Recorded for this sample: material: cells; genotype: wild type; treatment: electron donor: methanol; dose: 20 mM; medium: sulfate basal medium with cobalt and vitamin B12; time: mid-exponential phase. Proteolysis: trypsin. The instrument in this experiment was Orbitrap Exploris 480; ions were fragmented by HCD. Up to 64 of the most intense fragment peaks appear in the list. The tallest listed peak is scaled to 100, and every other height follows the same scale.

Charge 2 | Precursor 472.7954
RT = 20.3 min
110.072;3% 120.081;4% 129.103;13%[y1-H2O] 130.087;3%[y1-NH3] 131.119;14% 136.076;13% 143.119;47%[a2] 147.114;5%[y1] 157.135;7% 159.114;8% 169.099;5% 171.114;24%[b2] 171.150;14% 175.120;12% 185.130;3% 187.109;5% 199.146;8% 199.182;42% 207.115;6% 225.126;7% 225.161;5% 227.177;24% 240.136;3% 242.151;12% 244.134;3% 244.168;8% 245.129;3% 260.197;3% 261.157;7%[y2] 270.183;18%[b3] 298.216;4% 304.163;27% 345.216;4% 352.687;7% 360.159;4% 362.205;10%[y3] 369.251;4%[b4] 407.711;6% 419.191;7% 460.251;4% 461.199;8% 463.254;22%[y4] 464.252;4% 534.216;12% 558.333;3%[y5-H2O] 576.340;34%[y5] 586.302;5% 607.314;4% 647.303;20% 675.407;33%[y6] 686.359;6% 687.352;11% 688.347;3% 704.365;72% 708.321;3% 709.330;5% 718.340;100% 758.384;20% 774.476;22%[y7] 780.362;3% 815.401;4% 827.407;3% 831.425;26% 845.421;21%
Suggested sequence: GIVVLTTNK (99%)
Calculated monoisotopic mass: 943.5702 Da
Mass error: +6.4 ppm
Intensity explained: 29%
Cleavages seen: 7 of 8
Measured neutral mass: 943.576 Da